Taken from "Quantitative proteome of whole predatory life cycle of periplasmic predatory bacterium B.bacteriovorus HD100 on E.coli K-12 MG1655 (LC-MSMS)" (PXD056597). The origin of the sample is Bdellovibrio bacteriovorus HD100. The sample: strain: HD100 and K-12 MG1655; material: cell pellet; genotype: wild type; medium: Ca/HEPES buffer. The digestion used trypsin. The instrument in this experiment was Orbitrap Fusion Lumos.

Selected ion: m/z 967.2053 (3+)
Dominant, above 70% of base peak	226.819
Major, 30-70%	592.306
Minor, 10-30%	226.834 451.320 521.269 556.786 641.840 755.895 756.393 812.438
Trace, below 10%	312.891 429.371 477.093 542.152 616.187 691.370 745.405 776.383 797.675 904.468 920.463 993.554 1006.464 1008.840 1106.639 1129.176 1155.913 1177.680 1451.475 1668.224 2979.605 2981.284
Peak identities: 451.320 [y1 +K(tmtpro)], 993.554 [y6], 1106.639 [y7 +L], 1177.680 [y8 +A], 904.468 [b5], 521.269 [b6^2 +H], 556.786 [b7^2 +A], 592.306 [b8^2 +A], 641.840 [b9^2 +V], 691.370 [b10^2 +V], 755.895 [b11^2 +E], 812.438 [b12^2 +L], 756.393 [b11^2 13C]
Interpretation: (tmtpro)-DENQLHAAVVELVALDNAEIK(tmtpro)
Match probability: 99%
PTMs: a TMTpro tag on the N-terminus and a TMTpro tag on K21 | Monoisotopic mass: 2898.5948 Da | Cleavages seen: 12 of 20 | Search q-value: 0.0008 | Precursor neutral mass: 2898.594 Da